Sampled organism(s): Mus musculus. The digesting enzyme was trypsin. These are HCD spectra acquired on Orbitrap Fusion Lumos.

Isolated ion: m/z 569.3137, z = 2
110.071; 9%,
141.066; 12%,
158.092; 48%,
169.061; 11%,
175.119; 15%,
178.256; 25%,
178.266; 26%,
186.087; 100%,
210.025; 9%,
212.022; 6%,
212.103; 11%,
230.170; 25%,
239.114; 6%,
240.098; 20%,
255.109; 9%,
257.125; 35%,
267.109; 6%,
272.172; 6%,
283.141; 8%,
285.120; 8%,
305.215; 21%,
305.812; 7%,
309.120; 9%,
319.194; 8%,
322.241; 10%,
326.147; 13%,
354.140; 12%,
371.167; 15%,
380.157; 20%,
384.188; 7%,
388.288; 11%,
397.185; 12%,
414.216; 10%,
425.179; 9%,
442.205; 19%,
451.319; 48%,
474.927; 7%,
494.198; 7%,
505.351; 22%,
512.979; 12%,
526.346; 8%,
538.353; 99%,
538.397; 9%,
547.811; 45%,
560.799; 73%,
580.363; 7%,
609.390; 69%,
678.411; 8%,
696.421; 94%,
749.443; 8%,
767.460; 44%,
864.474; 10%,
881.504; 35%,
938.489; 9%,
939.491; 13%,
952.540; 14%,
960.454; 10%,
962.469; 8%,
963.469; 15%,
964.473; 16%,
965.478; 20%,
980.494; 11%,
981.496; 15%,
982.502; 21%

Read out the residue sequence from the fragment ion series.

Taking the precursor at m/z 569.3137 with its charge of 2+, we get a neutral mass of 1136.613 Da.

The y ions, taken from the C-terminus, build up from water plus a proton (19.018):
y1 451.319: +432.301 = K(+304.21)
y2 538.353: +87.034 = S
y3 609.390: +71.037 = A
y4 696.421: +87.031 = S
y5 767.460: +71.039 = A
y6 881.504: +114.044 = N
y7 952.540: +71.036 = A
Beyond the last y ion, up to the whole peptide (MH+): 185.08 = a gap that may be A + N, or G + Q (this step gives no order)

b ladder, starting at 1.007 for a proton, read from the N-terminus:
b2 186.087: +185.080 = a gap that may be A + N, or G + Q (this step gives no order)
b3 257.125: +71.038 = A
b4 371.167: +114.042 = N
b5 442.205: +71.038 = A

That gives [185.080 Da]ANASASK(+304.21); these steps do not settle the rest.

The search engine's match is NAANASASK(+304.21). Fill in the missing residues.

- NA: calculated 185.080, observed 185.080
Total: 1136.611 Da calculated, 1136.613 Da from the precursor.

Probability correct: 0.99
Marked peaks: a2 (158.092), b2-NH3 (169.061), b2 (186.087), b3-H2O (239.114), b3-NH3 (240.098), b3 (257.125), tag ion (305.215), b4-NH3 (354.140), b4 (371.167), b5-NH3 (425.179), b5 (442.205), y1 (451.319), y2 (538.353), prec-NH3++ (560.799), y3 (609.390), y4-H2O (678.411), y4 (696.421), y5-H2O (749.443), y5 (767.460), y6-NH3 (864.474), y6 (881.504), y7 (952.540)